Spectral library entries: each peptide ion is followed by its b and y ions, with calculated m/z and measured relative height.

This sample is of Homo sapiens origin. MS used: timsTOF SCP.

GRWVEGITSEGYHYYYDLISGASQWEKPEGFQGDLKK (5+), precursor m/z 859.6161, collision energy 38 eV
628.320   5205 <b5>
685.342   3820 <b6>
736.849   5932 <b13^2+>
888.949   4309 <y15^2+>
899.913   6991 <b15^2+>
924.468   8456 <y16^2+>
952.979   8290 <y17^2+>
996.495   5039 <y18^2+>
1038.958   7968 <b17^2+>
1053.037   9999 <y19^2+>
1095.500   5527 <b18^2+>
1115.548   4065 <b10>
1152.042   5932 <b19^2+>

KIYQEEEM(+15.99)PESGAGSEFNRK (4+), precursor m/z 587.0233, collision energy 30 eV
417.257   6342 <y3>
419.214   9999 <y7^2+>
533.308   6059 <b4>
564.325   4628 <y4>
639.807   7426 <y12^2+>
662.351   4743 <b5>
837.421   2800 <y7>
920.436   2856 <b7>

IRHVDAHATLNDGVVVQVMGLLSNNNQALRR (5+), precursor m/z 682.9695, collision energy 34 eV
436.246   4184 <y7^2+>
450.744   5156 <b8^2+>
501.267   3964 <b9^2+>
506.320   2951 <b4>
515.341   2512 <y4>
536.784   5200 <y9^2+>
557.809   3877 <b10^2+>
593.326   6869 <y10^2+>
614.831   3657 <b11^2+>
621.347   3215 <b5>
649.868   1894 <y11^2+>
672.344   3964 <b12^2+>
678.379   3921 <y12^2+>
700.855   5419 <b13^2+>
743.899   4360 <y13^2+>
750.389   5639 <b14^2+>
793.433   9999 <y14^2+>
799.924   5375 <b15^2+>
829.443   1763 <b7>
849.458   7621 <b16^2+>
857.462   5288 <y15^2+>
900.480   2026 <b8>
906.997   3215 <y16^2+>
913.487   1850 <b17^2+>
956.531   2600 <y17^2+>
1057.052   4052 <b20^2+>

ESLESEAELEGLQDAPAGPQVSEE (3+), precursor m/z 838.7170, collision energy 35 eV
330.166   9999 <b3>
459.209   5327 <b4>
463.203   3811 <y4>
546.241   2868 <b5>
688.315   901 <y6>
745.336   2910 <y7>
816.373   4958 <y8>
913.426   5698 <y9>

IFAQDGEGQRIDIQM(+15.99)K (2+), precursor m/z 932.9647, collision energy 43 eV
261.160   9594 <b2>
535.291   8920 <y4>
575.282   3784 <b5>
1104.583   9999 <y9>
1290.647   4594 <y11>

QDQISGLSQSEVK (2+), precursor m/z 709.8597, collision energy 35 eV
244.093   2673 <b2>
246.181   2639 <y2>
372.151   4819 <b3>
462.256   2507 <y4>
485.235   4157 <b4>
572.267   3894 <b5>
590.314   2773 <y5>
629.289   1518 <b6>
677.346   3994 <y6>
742.373   2871 <b7>
790.430   3432 <y7>
829.405   1518 <b8>
847.452   4389 <y8>
934.484   9999 <y9>
1047.568   2311 <y10>
1175.627   2639 <y11>
1290.654   1815 <y12>

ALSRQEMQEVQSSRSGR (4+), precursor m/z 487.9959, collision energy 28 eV
319.172   4172 <y3>
343.185   7997 <b6^2+>
389.202   5712 <y7^2+>
438.736   6059 <y8^2+>
503.257   9086 <y9^2+>
556.320   3142 <b5>
567.286   9999 <y10^2+>
632.807   6972 <y11^2+>
649.338   5371 <y6>
650.819   6059 <b11^2+>
685.363   5942 <b6>
761.357   4172 <y13^2+>
777.396   4113 <y7>

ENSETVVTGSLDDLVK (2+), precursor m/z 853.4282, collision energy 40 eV
331.125   8188 <b3>
460.167   8695 <b4>
474.292   6591 <y4>
561.215   4709 <b5>
660.284   6523 <b6>
702.403   4421 <y6>
759.352   9999 <b7>
789.435   5434 <y7>
846.457   3405 <y8>
947.504   7031 <y9>
1046.573   3984 <y10>

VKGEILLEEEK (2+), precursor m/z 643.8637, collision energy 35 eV
228.171   5908 <b2>
276.155   4094 <y2>
405.198   4025 <y3>
414.235   7582 <b4>
527.319   5502 <b5>
534.241   6913 <y4>
640.403   5234 <b6>
647.325   5908 <y5>
760.409   9999 <y6>
873.493   4228 <y7>
882.529   3691 <b8>
1002.535   7851 <y8>
1011.572   4428 <b9>
1059.557   8119 <y9>

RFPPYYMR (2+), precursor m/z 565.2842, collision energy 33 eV
304.177   9999 <b2>
632.286   4746 <y4>
661.346   5126 <b5>
729.339   5000 <y5>
824.409   6201 <b6>
826.392   8036 <y6>
955.449   1266 <b7>
973.460   2722 <y7>